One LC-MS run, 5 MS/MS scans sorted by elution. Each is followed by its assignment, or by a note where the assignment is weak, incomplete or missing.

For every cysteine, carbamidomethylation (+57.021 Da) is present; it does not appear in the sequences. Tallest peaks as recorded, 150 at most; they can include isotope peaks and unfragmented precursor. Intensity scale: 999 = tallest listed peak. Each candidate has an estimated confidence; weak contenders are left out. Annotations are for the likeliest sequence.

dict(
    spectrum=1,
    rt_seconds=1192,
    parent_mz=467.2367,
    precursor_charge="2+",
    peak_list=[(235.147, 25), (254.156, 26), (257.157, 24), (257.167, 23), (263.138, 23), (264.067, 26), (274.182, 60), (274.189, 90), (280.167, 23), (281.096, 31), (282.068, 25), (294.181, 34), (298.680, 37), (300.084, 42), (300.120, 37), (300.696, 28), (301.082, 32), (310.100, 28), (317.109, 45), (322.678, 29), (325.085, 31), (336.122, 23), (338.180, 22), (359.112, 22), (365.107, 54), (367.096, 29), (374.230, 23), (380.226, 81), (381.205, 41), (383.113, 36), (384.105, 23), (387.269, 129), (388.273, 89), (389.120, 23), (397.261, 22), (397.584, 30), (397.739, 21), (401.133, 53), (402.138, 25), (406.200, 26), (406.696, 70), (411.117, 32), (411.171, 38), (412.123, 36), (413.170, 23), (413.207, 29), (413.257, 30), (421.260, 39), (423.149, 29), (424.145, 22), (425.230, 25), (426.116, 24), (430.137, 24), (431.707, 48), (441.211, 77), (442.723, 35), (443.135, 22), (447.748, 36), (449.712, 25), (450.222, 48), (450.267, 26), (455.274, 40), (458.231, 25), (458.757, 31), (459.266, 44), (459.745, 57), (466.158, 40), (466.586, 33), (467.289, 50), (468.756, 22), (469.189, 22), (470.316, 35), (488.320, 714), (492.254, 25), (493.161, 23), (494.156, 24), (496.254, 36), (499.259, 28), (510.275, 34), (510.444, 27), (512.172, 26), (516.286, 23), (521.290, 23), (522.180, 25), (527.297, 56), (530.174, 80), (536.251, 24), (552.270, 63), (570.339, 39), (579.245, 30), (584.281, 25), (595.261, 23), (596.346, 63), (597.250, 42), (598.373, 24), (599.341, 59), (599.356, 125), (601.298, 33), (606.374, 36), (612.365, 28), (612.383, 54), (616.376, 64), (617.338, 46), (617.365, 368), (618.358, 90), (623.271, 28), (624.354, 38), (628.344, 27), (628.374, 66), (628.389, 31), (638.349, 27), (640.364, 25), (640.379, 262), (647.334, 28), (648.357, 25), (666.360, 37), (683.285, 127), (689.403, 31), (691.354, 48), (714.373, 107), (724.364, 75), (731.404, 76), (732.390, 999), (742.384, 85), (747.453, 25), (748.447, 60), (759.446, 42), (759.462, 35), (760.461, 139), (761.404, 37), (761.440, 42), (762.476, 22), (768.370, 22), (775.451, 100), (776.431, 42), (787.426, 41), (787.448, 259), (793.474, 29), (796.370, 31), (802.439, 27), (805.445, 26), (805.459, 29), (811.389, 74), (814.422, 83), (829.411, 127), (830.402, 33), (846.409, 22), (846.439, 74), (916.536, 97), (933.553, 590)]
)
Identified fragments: 274.189 y2 | 387.269 y3 | 488.320 y4 | 617.365 y5 | 732.390 y6 | 846.439 y7 | 317.109 b3 | 257.157 y2-NH3 | 470.316 y4-H2O | 599.356 y5-H2O | 714.373 y6-H2O | 829.411 y7-NH3 | 300.084 b3-NH3 | 530.174 b5-NH3 | 458.231 precursor-H2O++
Best candidate: SNDQ[+0.9840]TIVR, 99%
Elemental formula: C37H64N12O16
Theoretical neutral mass: 932.4563 Da
Cleavages seen: 6 of 7
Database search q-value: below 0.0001
Residues the ladder does not order: V7-R8

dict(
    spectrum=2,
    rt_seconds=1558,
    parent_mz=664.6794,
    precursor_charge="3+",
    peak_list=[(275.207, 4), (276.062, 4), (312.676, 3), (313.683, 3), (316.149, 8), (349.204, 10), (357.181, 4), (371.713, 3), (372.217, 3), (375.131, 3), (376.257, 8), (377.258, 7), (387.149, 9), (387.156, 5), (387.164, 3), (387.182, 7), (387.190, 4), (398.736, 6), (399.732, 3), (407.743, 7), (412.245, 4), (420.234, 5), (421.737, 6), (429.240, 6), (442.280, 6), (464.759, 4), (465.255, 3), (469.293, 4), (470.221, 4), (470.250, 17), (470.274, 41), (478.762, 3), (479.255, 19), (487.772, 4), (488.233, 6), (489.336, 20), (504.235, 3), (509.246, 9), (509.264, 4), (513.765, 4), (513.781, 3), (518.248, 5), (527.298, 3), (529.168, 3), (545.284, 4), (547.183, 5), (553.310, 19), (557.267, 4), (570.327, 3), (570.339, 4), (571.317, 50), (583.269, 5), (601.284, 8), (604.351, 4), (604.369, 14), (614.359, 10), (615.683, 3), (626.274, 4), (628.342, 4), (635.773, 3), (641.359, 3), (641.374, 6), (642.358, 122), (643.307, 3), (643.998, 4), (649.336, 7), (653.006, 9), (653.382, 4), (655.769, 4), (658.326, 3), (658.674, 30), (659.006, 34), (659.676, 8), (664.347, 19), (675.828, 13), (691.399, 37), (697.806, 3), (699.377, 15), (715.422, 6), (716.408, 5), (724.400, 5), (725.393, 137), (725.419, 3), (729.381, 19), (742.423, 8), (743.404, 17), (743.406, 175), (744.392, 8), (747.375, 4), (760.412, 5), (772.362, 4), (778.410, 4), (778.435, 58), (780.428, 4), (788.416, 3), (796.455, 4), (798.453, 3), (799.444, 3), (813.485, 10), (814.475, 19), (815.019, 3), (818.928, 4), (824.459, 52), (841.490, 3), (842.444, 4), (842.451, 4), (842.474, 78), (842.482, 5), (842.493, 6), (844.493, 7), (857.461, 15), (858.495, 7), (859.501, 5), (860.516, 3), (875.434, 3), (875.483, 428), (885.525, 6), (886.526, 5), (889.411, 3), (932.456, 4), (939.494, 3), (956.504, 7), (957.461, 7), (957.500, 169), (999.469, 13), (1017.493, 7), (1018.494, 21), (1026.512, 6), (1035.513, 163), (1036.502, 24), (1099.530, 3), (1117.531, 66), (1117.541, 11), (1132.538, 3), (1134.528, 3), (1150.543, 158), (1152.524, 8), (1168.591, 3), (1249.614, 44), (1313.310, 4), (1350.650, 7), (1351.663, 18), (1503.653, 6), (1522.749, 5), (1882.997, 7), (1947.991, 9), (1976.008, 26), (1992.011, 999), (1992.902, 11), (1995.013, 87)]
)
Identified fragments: 275.207 y2 | 376.257 y3 | 489.336 y4 | 604.369 y5 | 691.399 y6 | 778.435 y7 | 875.483 y8 | 1035.513 y9 | 1150.543 y10 | 1249.614 y11 | 1350.650 y12 | 675.828 y12++ | 1522.749 y14 | 470.274 b4 | 571.317 b5 | 642.358 b6 | 743.404 b7 | 842.474 b8 | 421.737 b8++ | 957.500 b9 | 479.255 b9++ | 1117.531 b10 | 429.240 y8-H2O++ | 1018.494 y9-NH3 | 1132.538 y10-H2O | 553.310 b5-H2O | 312.676 b6-H2O++ | 725.393 b7-H2O | 824.459 b8-H2O | 939.494 b9-H2O | 470.250 b9-H2O++ | 1099.530 b10-H2O | 442.280 a4 | 614.359 a6 | 814.475 a8 | 658.674 precursor-H2O+++ | 1992.011 precursor | 316.149 TVD internal | 375.131 VDC internal | 387.149 PSSD internal | 387.190 ATVD internal | 601.284 PSSDIT internal | 659.006 precursor-H2O+++ 13C
Best candidate: RQ[+0.9840]AITATVDCPSSDITKK, 95%
Elemental formula: C82H142N24O31S
Theoretical neutral mass: 1990.9994 Da
Cleavages seen: 13 of 17
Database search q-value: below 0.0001
Residues the ladder does not order: R1-I4

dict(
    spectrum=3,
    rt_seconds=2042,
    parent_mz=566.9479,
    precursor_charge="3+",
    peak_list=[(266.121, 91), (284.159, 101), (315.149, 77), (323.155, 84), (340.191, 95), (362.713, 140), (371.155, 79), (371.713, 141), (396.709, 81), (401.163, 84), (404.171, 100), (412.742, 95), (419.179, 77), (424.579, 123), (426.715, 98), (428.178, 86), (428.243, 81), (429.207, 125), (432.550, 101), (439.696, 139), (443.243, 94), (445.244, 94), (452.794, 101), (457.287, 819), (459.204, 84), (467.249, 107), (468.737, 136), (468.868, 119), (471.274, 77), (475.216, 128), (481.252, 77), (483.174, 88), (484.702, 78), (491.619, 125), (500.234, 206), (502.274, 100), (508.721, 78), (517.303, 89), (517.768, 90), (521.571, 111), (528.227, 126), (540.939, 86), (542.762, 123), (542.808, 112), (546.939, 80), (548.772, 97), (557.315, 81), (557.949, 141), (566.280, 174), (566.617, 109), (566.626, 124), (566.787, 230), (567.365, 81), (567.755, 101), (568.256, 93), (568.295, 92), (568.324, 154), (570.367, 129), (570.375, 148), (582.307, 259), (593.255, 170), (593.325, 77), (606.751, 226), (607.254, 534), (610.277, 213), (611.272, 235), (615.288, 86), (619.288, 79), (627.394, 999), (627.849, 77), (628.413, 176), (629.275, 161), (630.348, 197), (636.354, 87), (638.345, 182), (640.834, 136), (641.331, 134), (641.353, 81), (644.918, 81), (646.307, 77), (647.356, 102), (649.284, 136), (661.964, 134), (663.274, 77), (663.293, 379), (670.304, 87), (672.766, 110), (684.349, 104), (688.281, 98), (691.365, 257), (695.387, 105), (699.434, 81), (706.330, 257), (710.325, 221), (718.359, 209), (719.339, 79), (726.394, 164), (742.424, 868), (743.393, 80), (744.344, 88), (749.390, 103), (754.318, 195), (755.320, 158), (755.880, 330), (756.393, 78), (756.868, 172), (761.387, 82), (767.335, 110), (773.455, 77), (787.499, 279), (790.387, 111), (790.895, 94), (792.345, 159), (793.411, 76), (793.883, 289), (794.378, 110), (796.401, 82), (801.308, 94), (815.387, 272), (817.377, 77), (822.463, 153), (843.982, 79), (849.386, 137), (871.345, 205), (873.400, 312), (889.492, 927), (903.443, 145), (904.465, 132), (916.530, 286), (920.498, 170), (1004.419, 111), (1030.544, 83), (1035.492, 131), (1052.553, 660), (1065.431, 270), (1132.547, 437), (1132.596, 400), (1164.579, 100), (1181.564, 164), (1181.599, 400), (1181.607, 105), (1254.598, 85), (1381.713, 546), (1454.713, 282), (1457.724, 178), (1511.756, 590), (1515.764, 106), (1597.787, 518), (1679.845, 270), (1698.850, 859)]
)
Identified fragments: 457.287 y4 | 570.375 y5 | 627.394 y6 | 742.424 y7 | 371.713 y7++ | 889.492 y8 | 445.244 y8++ | 1052.553 y9 | 1181.599 y10 | 640.834 y11++ | 1381.713 y12 | 691.365 y12++ | 755.880 y13++ | 1597.787 y14 | 419.179 b4 | 362.713 y7-H2O++ | 517.768 y9-H2O++ | 1164.579 y10-NH3 | 790.387 y14-H2O++ | 401.163 b4-H2O | 500.234 b5-H2O | 629.275 b6-H2O | 792.345 b7-H2O | 719.339 b13-H2O++ | 641.331 y11++ 13C | 790.895 y14-H2O++ 13C
Best candidate: TSETVQ[+0.9840]YFDGLGRPK, 99%
Elemental formula: C75H115N19O26
Theoretical neutral mass: 1697.8261 Da
Cleavages seen: 11 of 14
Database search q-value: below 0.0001
Residues the ladder does not order: G12-K15

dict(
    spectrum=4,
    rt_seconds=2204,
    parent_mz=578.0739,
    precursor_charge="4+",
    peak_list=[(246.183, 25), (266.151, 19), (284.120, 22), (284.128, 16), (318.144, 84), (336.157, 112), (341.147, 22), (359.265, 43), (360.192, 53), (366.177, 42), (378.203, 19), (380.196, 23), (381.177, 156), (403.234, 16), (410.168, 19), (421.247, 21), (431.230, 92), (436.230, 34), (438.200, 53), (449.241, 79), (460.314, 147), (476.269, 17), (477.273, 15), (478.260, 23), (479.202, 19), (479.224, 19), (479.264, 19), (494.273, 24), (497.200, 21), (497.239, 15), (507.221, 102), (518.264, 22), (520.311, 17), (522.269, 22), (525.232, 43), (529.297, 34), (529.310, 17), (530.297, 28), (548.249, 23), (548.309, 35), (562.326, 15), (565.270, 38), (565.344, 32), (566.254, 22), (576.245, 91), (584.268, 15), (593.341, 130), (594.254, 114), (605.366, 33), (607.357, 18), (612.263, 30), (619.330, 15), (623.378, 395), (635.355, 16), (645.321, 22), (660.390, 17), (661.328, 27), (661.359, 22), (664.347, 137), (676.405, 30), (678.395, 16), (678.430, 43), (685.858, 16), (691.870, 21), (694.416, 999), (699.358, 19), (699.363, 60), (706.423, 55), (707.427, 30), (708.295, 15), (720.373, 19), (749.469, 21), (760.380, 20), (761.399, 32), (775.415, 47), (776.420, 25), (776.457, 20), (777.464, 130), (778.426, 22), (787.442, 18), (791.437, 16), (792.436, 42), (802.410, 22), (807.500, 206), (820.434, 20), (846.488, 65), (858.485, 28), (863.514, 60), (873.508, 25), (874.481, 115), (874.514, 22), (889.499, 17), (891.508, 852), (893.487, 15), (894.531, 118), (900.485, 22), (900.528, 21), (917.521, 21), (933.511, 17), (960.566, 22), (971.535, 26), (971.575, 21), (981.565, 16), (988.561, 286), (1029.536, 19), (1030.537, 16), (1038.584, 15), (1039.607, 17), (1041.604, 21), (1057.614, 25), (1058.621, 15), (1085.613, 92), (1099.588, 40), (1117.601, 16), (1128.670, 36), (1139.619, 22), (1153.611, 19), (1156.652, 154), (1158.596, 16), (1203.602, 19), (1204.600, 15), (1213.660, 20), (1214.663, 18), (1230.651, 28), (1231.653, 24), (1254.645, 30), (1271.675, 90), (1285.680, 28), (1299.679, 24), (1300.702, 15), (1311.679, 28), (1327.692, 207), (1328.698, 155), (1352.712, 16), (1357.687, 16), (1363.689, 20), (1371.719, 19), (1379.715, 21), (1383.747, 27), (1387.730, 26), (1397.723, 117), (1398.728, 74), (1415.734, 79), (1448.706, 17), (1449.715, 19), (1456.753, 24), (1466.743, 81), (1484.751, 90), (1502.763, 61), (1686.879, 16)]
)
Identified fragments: 246.183 y2 | 359.265 y3 | 460.314 y4 | 623.378 y5 | 694.416 y6 | 807.500 y7 | 894.531 y8 | 981.565 y9 | 1038.584 y10 | 1153.611 y11 | 661.359 y13++ | 593.341 b5 | 706.423 b6 | 777.464 b7 | 891.508 b8 | 988.561 b9 | 1085.613 b10 | 1156.652 b11 | 1271.675 b12 | 1415.734 b14 | 1502.763 b15 | 1686.879 b17 | 605.366 y5-H2O | 676.405 y6-H2O | 874.481 b8-NH3 | 971.535 b9-NH3 | 1139.619 b11-NH3 | 1254.645 b12-NH3 | 1311.679 b13-NH3 | 1397.723 b14-H2O | 699.363 b14-H2O++ | 1484.751 b15-H2O | 565.344 a5 | 678.430 a6 | 749.469 a7 | 863.514 a8 | 960.566 a9 | 1057.614 a10 | 1387.730 a14 | 266.151 PPA internal | 318.144 AYT-H2O internal | 336.157 AYT internal | 341.147 PADG internal | 360.192 YTL-H2O internal | 366.177 VQ[+0.9840]H internal | 378.203 YTL internal | 380.196 Q[+0.9840]HI internal | 381.177 PPAD internal | 436.230 HIAN internal | 438.200 PPADG internal | 449.241 IAYT internal | 477.273 YTLV internal | 479.264 VQ[+0.9840]HI internal | 494.273 KVQ[+0.9840]H internal | 525.232 PPADGS internal | 707.427 b6 13C | 1058.621 a10 13C | 1398.728 b14-H2O 13C
Best candidate: VKVQ[+0.9840]HIANPPADGSSIAYTLVK, 80% / anything else, 20%

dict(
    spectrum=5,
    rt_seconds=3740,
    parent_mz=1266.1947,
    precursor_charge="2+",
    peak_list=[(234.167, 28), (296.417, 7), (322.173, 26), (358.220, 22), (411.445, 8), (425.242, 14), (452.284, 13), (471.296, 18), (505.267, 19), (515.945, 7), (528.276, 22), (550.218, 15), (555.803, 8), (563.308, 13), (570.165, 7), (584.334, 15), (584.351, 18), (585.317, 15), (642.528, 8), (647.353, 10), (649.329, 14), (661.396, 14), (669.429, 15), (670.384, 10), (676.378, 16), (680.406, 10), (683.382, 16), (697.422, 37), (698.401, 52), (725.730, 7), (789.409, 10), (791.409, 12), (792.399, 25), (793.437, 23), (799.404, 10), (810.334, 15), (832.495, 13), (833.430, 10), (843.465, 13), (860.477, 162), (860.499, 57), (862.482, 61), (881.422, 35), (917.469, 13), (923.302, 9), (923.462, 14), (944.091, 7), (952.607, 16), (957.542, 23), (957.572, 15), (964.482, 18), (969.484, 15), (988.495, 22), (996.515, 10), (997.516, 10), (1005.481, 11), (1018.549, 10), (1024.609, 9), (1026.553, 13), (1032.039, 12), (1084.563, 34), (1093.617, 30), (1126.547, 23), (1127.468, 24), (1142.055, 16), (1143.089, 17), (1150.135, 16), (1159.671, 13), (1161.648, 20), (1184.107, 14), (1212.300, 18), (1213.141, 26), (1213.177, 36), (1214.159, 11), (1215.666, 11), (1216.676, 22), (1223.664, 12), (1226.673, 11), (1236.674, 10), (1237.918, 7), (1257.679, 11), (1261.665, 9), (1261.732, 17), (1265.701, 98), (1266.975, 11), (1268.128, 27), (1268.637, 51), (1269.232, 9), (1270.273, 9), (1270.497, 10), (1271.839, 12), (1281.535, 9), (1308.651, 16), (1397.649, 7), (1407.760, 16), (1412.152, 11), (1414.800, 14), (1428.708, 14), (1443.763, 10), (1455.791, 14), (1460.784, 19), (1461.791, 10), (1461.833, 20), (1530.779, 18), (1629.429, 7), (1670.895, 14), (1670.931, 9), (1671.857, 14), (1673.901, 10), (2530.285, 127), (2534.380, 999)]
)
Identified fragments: no assignments
Best candidate: no peptide assigned

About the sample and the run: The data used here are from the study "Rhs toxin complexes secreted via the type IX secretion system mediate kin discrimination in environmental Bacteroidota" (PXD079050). Species: Chryseobacterium nematophagum. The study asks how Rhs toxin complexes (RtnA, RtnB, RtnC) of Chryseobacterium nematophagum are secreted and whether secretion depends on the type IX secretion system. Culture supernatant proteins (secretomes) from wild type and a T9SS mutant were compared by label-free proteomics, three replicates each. Conditions of this sample: material: culture supernatant (secreted proteins); genotype: wild type; time: overnight culture; extract: TCA precipitation. Cleaved with trypsin. Which instrument? timsTOF HT.